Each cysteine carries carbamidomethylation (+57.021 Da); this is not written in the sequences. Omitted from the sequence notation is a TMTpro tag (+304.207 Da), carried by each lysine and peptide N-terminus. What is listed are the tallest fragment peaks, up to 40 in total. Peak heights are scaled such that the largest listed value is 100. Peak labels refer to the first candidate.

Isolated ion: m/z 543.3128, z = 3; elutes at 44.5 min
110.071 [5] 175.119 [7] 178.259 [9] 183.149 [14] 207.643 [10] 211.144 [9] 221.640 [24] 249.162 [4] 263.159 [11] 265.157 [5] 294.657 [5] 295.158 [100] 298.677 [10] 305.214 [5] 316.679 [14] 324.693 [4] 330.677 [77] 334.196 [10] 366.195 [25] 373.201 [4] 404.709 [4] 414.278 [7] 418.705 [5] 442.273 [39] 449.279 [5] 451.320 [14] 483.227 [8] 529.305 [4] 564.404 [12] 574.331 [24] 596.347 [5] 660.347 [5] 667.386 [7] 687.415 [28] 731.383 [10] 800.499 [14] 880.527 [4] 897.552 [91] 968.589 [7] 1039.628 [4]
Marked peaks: y_1 = 175.119, y_5 = 574.331, y_6 = 687.415, y_7 = 800.499, y_8 = 897.552, y_8++ = 449.279, y_9 = 968.589, y_10 = 1039.628, b_1 = 442.273, b_1++ = 221.640, b_2++ = 295.158, b_3 = 660.347, b_3++ = 330.677, b_4 = 731.383, b_4++ = 366.195, y_8-NH3 = 880.527, b_3-CH4SO = 596.347, b_4-CH4SO = 667.386, a_1 = 414.278, internal PL-CO = 183.149, internal PL = 211.144, Imm-H = 110.071, tag ion = 305.214
Proposed sequence: HM(+15.99)AAPLIGQLTR
Assignment confidence: 99%
Modified residues: oxidation on M2
Theoretical neutral mass: 1626.9200 Da
Mass error: -2.1 ppm
Matched intensity: 79%
Cleavages seen: 8 of 11
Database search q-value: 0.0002
Taxon: Mus musculus
Precursor neutral mass: 1626.917 Da
Residues whose order the peaks leave open: G8-T11

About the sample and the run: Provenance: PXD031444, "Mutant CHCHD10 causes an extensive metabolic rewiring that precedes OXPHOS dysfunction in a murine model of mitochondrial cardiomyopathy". The specimen is from Mus musculus. Recorded for this sample: material: heart. Proteins were proteolysed with trypsin. Recorded with HCD fragmentation (instrument: Orbitrap Fusion Lumos).